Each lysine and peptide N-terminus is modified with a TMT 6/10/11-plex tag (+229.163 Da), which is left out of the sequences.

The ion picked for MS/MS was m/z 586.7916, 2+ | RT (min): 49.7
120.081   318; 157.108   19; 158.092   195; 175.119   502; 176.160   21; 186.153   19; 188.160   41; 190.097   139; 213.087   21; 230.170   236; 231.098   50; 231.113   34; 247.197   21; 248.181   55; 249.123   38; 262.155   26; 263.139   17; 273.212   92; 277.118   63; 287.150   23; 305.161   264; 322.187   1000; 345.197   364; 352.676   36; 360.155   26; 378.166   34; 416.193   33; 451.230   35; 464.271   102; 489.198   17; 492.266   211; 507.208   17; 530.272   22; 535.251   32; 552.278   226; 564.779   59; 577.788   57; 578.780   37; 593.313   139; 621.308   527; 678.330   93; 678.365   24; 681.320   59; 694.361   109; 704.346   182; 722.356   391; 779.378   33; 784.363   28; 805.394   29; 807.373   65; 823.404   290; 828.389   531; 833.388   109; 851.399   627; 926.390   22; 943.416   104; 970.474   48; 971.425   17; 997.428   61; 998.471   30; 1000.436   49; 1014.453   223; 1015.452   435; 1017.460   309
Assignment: DFETEFR (firm)
Chemical formula: C50[13C]4H78N11[15N]O17
Backbone bonds with an ion: 6 of 6
Measured neutral mass: 1171.569 Da
Order taken from the database: none
Explained peaks: 120.081 imm F, 157.108 y1-18, 158.092 y1-17, 175.119 y1, 213.087 int. ET-18, 230.170 intact tag, 231.098 int. ET, 249.123 int. FE-28, 277.118 int. FE, 305.161 y2-17, 322.187 y2, 345.197 b1, 360.155 int. FET-18, 378.166 int. FET, 451.230 y3, 464.271 a2, 492.266 b2, 507.208 int. FETE, 535.251 y4-17, 552.278 y4, 577.788 parent-18(2+), 593.313 a3, 621.308 b3, 681.320 y5, 694.361 a4, 704.346 b4-18, 722.356 b4, 823.404 a5, 828.389 y6, 833.388 b5-18, 851.399 b5, 970.474 a6, 998.471 b6

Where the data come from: Sample origin: Drosophila melanogaster. Recorded for this sample: run type: fraction series; strain: w1118; material: thorax (skeletal muscle), male; mixed conditions: age 1 week and 8 weeks; fraction: 1. Proteins were digested with trypsin. Fragment spectra were generated by HCD and measured on Orbitrap Fusion.